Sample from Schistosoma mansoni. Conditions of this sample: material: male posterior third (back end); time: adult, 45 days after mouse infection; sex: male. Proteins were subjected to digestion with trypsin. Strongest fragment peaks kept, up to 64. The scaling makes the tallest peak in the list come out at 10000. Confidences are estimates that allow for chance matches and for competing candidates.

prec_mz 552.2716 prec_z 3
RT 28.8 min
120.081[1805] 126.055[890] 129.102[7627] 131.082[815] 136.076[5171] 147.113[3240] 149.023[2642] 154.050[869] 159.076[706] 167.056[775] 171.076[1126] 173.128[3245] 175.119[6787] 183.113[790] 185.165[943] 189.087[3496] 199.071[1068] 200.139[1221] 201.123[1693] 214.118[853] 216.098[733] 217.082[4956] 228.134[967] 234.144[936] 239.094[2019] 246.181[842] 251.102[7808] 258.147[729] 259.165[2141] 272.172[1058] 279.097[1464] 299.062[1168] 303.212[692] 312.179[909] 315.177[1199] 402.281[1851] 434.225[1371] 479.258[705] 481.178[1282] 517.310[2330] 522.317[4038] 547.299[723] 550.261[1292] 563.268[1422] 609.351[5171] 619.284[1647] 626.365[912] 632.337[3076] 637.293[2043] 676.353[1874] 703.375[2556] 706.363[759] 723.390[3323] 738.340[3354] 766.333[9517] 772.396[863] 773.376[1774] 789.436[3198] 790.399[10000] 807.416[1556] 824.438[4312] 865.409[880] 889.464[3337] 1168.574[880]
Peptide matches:
* TRYESEVSADDVKR (0.99)
Modified residues: none | Calculated mass: 1653.7958 Da | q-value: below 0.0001 | Neutral mass: 1653.793 Da
Explained peaks:
120.081[1805] [?] 126.055[890] [?] 129.102[7627] [?] 131.082[815] [?] 136.076[5171] [imm Y] 147.113[3240] [?] 149.023[2642] [?] 154.050[869] [?] 159.076[706] [?] 167.056[775] [?] 171.076[1126] [?] 173.128[3245] [?] 175.119[6787] [y1] 183.113[790] [?] 185.165[943] [?] 189.087[3496] [?] 199.071[1068] [?] 200.139[1221] [?] 201.123[1693] [?] 214.118[853] [?] 216.098[733] [?] 217.082[4956] [?] 228.134[967] [?] 234.144[936] [?] 239.094[2019] [?] 246.181[842] [?] 251.102[7808] [?] 258.147[729] [int. VSA] 259.165[2141] [?] 272.172[1058] [?] 279.097[1464] [?] 299.062[1168] [?] 303.212[692] [y2] 312.179[909] [?] 315.177[1199] [?] 402.281[1851] [y3] 434.225[1371] [?] 479.258[705] [?] 481.178[1282] [?] 517.310[2330] [y4] 522.317[4038] [?] 547.299[723] [?] 550.261[1292] [b4] 563.268[1422] [?] 609.351[5171] [?] 619.284[1647] [b5-H2O] 626.365[912] [?] 632.337[3076] [y5] 637.293[2043] [b5] 676.353[1874] [?] 703.375[2556] [y6] 706.363[759] [?] 723.390[3323] [?] 738.340[3354] [a6] 766.333[9517] [b6] 772.396[863] [y7-H2O] 773.376[1774] [y7-NH3] 789.436[3198] [?] 790.399[10000] [y7] 807.416[1556] [?] 824.438[4312] [?] 865.409[880] [b7] 889.464[3337] [y8] 1168.574[880] [?]